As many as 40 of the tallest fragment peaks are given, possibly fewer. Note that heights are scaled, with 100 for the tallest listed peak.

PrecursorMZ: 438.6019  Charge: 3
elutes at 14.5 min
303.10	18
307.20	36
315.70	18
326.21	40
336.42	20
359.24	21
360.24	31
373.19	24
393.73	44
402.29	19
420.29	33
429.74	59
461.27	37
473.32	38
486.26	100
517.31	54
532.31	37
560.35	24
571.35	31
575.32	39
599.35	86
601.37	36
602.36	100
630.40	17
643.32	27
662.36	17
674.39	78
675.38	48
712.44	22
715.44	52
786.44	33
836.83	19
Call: RDTLLLELK[Carbamidomethyl]R (70%)
Precursor neutral mass: 1312.784 Da
Fragment annotation:
* 360.24 = y2+
* 473.32 = y3+
* 602.36 = y4+
* 715.44 = y5+
* 373.19 = b3+
* 486.26 = b4+
* 599.35 = b5+
* 712.44 = b6+
* 571.35 = a5+

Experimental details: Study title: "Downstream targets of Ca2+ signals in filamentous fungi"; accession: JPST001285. The sample: organism: Aspergillus nidulans. Protease: trypsin. Fragmentation was carried out by HCD, with Q Exactive as the instrument.